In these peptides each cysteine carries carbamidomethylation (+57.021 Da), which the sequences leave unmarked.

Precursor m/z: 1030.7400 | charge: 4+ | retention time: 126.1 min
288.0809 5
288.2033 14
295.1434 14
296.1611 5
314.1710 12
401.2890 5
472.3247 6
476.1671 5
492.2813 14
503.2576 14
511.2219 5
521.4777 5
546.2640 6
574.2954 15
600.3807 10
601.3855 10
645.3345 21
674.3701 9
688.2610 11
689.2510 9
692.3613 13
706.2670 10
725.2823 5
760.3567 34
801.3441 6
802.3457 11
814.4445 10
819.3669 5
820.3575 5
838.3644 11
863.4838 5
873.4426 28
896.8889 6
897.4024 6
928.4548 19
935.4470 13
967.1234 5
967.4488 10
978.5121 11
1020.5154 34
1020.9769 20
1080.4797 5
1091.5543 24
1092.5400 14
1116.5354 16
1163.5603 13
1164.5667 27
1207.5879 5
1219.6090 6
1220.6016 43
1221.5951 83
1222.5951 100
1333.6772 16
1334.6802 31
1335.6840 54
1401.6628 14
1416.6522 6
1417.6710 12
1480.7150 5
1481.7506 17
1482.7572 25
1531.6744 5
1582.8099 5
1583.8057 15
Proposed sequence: EAPPPLSPPQPASPAEEDKMPPYDEQTQAFIDAAQEAR picked at isotope +1
Assignment confidence: 60%
Not ruled out: none close
Ions assigned:
  503.2576 y4
  574.2954 y5
  645.3345 y6
  760.3567 y7
  873.4426 y8
  1020.5154 y9
  1091.5543 y10
  1219.6090 y11
  692.3613 b7
  1416.6522 y25-H2O(2+)

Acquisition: The specimen is from Homo sapiens. The experiment used HCD for fragmentation.